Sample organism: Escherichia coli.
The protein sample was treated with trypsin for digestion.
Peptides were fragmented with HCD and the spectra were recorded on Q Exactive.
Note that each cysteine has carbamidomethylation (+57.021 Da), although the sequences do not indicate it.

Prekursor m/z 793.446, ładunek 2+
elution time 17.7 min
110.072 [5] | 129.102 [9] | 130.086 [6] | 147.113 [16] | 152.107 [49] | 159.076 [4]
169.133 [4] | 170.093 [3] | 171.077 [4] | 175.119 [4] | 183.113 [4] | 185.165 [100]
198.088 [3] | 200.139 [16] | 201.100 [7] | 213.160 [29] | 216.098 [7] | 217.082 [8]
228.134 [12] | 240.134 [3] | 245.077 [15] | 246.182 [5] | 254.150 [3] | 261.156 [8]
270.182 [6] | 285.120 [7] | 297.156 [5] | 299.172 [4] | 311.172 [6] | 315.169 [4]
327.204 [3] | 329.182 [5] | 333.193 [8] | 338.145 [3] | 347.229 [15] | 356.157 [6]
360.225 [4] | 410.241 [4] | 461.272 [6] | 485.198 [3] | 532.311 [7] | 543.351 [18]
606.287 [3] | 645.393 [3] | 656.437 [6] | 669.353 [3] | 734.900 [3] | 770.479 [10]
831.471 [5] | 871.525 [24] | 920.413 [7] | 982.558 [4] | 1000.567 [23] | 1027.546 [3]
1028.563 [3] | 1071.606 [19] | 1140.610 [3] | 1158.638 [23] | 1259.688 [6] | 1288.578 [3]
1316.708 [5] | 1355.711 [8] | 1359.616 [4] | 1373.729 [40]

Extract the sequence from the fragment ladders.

The uncharged mass of the precursor at m/z 793.446 (2+) is 1584.877 Da.

Start at 19.018 (water plus a proton) and follow the y series from the C-terminus:
y1 147.113: +128.095 = K
y2 246.182: +99.069 = V
y3 347.229: +101.047 = T
y? 543.351: +196.122 = a mass that would fit P + V
y? 656.437: +113.086 = L/I
y? 770.479: +114.042 = N
y? 871.525: +101.046 = T
y? 1000.567: +129.042 = E
y? 1071.606: +71.039 = A
y? 1158.638: +87.032 = S
y? 1259.688: +101.050 = T
y? 1316.708: +57.020 = G
y? 1373.729: +57.021 = G
Gap from the last y ion to MH+: 212.16 = a mass that would fit L/I + V

b ions in order from the N-terminus, measured from a proton (1.007):
b2 213.160: +212.153 = a mass that would fit L/I + V
b3 270.182: +57.022 = G
b4 327.204: +57.022 = G

Result: (212.153 Da)GGTSAETNL(196.122 Da)TVK, incomplete where a mass is shown. Any L could be I.

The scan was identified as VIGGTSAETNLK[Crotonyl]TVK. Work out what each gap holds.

The gap of 212.153 is VI, calculated 212.152.
The gap of 196.122 is K[Crotonyl], calculated 196.121.
Total: 1584.872 Da calculated, 1584.877 Da from the precursor.

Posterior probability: 90%
Ion assignments:
129.102 → y1-H2O
130.086 → y1-NH3
147.113 → y1
159.076 → int. GT
185.165 → a2
198.088 → int. TN-H2O
200.139 → int. NL-CO
213.160 → b2
216.098 → int. TN
228.134 → int. NL
246.182 → y2
270.182 → b3
311.172 → int. TNL-H2O
327.204 → b4
329.182 → int. TNL
347.229 → y3
410.241 → b5-H2O
543.351 → y4
656.437 → y5
734.900 → y14-H2O(2+)
770.479 → y6
871.525 → y7
982.558 → y8-H2O
1000.567 → y8
1071.606 → y9
1158.638 → y10
1259.688 → y11
1316.708 → y12
1355.711 → y13-H2O
1373.729 → y13